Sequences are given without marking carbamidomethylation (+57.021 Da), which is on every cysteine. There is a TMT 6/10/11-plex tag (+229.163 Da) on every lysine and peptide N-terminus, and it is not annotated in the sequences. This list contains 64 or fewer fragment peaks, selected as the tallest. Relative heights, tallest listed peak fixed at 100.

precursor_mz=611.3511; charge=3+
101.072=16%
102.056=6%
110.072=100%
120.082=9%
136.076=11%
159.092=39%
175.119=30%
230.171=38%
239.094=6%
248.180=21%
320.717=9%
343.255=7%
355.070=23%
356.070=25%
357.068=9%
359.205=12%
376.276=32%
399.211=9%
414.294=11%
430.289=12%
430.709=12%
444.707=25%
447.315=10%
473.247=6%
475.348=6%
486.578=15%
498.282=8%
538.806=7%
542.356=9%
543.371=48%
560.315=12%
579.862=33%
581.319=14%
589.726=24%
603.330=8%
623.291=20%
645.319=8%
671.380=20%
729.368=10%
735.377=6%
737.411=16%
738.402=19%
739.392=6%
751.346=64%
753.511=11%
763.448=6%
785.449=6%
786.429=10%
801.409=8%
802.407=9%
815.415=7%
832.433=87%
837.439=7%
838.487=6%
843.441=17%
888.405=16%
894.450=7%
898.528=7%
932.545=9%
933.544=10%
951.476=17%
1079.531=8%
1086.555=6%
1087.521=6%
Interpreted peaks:
immonium Q	101.072
immonium H	110.072
y1	175.119
tag ion	230.171
y3	359.205
b2	430.289
y4	473.247
b3	543.371
b12^2+	737.411
b5	753.511
y7	837.439
y8	894.450
y9	951.476
y10	1079.531
Best candidate: VTLPLQGGVQHNPSR (prob. 0.99)
Chemical formula: C77[13C]4H135N24[15N]O23
Theoretical neutral mass: 1831.0267 Da
Matched intensity: 30%
Measured neutral mass: 1831.031 Da
Residues the ladder does not order: V1-T2, P4-L5, V9-H11, P13-S14

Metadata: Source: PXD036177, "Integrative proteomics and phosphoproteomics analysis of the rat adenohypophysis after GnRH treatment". Sample: Rattus norvegicus. Recorded for this sample: material: adenohypophysis; multiplexed conditions: negative control and GnRH (gonadorelin) treated. Digestion: trypsin. Peptides were fragmented with HCD and the spectra were recorded on Q Exactive HF.